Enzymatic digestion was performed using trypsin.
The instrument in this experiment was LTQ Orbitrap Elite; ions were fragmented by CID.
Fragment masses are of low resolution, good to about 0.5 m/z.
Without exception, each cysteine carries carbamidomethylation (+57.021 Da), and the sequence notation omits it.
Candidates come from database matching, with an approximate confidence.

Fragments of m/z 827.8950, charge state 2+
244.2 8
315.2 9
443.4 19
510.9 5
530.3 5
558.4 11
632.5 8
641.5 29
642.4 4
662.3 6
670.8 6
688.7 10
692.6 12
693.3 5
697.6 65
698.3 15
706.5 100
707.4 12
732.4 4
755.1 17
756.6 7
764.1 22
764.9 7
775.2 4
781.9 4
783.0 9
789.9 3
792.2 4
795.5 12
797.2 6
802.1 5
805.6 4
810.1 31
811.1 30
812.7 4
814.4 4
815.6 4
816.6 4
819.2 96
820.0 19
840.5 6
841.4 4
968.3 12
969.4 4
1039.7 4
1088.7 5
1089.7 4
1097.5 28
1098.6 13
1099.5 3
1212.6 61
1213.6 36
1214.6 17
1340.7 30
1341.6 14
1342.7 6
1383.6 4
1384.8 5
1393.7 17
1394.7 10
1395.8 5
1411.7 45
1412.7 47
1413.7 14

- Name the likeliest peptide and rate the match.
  {"GSNDRYFQEDKAPK": "99%"}

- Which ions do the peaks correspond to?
  706.5 -> b12++; 819.2 -> precursor-H2O++; 1212.6 -> b10+; 1412.7 -> b12+ isotope; 1411.7 -> b12+; 1213.6 -> b10+ isotope; 1340.7 -> b11+; 641.5 -> y10++; 1097.5 -> b9+; 443.4 -> y4+; 755.1 -> b13++; 1393.7 -> b12-H2O+; 1341.6 -> b11+ isotope; 1098.6 -> b9+ isotope; 558.4 -> y5+; 315.2 -> y3+; 632.5 -> y10-H2O++; 244.2 -> y2+; 840.5 -> b7+; 670.8 -> b11++; 693.3 -> b6+; 530.3 -> b5+; 841.4 -> b7+ isotope

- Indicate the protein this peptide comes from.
  Inosine-5'-monophosphate dehydrogenase (guaB, P65169), residues 399 to 412.